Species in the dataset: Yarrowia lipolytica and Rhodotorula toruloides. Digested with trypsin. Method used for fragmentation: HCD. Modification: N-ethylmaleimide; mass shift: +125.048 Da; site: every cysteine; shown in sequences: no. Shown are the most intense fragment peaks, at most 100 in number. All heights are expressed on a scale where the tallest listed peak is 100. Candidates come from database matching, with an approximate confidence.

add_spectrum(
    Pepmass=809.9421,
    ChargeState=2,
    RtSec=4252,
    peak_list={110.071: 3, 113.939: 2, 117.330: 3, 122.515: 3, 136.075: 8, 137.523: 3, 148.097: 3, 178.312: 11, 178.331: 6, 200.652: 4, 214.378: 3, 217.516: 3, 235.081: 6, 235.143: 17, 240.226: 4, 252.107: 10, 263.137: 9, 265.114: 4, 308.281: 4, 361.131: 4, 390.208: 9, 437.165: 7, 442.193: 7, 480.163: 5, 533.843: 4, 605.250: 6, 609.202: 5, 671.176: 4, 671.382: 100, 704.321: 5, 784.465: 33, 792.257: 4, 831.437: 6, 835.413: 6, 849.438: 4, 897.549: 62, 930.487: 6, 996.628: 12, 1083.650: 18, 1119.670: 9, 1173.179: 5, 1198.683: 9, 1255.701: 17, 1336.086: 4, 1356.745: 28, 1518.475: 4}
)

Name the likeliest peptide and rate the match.
VYTGDSVLLPAIGSAR, secure

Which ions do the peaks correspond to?
390.208 is y4+; 671.382 is y7+; 784.465 is y8+; 897.549 is y9+; 1083.650 is y11+; 1198.683 is y12+; 1255.701 is y13+; 1356.745 is y14+; 263.137 is b2+; 835.413 is b8+; 605.250 is b6-H2O+; 704.321 is b7-H2O+; 930.487 is b9-H2O+; 235.143 is a2+; 437.165 is internal YTGD; 136.075 is imm. Y